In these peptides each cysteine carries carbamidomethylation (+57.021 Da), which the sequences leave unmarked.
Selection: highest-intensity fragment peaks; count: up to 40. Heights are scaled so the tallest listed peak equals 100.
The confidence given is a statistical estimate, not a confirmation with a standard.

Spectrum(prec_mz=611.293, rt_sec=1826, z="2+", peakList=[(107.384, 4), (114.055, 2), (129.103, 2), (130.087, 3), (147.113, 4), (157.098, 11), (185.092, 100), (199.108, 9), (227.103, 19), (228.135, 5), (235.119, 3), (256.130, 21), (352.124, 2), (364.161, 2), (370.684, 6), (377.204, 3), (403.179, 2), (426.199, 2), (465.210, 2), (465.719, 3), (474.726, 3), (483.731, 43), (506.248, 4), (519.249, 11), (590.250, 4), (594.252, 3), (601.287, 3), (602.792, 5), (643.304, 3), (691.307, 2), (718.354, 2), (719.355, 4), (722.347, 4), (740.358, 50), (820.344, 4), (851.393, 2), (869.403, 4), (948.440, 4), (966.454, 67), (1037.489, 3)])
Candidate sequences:
* [Acetyl]-AAAPEPHETEK: 99%
Mods: acetylation on the N-terminus | Elemental formula: C52H80N14O20 | Theoretical neutral mass: 1220.5673 Da | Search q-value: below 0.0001 | Protein match: Cytochrome c oxidase assembly protein COX20, mitochondrial (Cox20, Q9D7J4) | Protein's organism: Mus musculus | Precursor neutral mass: 1220.571 Da
Fragment annotation:
* 114.055 = b1
* 129.103 = y1-H2O
* 130.087 = y1-NH3
* 147.113 = y1
* 157.098 = a2
* 185.092 = b2
* 199.108 = int. PE-CO
* 227.103 = int. PE
* 228.135 = a3
* 235.119 = int. PH
* 256.130 = b3
* 364.161 = int. EPH
* 370.684 = y6^2
* 377.204 = y3
* 426.199 = y7-H2O^2
* 465.210 = int. PHET
* 474.726 = y8-H2O^2
* 483.731 = y8^2
* 506.248 = y4
* 519.249 = y9^2
* 594.252 = int. PHETE
* 643.304 = y5
* 691.307 = int. PEPHET
* 722.347 = y6-H2O
* 740.358 = y6
* 851.393 = y7-H2O
* 869.403 = y7
* 948.440 = y8-H2O
* 966.454 = y8
* 1037.489 = y9

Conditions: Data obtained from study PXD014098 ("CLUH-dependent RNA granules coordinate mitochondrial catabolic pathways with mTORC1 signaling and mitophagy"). Material from Mus musculus was analysed. Conditions of this sample: material: primary hepatocytes; genotype: liver-specific Cluh knockout. The peptides come from proteins digested with trypsin. The instrument was Q Exactive, and the fragmentation method was HCD.